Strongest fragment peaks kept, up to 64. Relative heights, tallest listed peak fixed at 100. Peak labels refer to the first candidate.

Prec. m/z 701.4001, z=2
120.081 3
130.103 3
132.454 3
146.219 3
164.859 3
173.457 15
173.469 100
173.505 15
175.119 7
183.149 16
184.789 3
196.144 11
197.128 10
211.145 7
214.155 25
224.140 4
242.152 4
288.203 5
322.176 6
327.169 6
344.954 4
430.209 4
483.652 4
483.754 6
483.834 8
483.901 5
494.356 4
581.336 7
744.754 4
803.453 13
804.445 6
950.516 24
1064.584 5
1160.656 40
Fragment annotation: 175.119 (y1), 288.203 (y2), 803.453 (y6), 950.516 (y7), 1160.656 (y9), 242.152 (b2), 224.140 (b2-H2O), 322.176 (b3-NH3), 581.336 (b5-H2O), 214.155 (a2), 120.081 (Imm-F)
Best hit: QLPIFC[+58.0055]QLILR - very strong, 99%
Molecular formula: C65H108N16O16S
Precursor mass error: +0.5 ppm
Share of listed intensity explained: 36%
Organism: Homo sapiens
Residues whose order the peaks leave open: Q1-L2, P3-I4, C6-I9

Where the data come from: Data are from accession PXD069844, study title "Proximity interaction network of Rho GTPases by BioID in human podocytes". Species sampled: Homo sapiens. The sample: material: immortalized podocytes, streptavidin pulldown. Protease: trypsin. Which instrument? Orbitrap Fusion.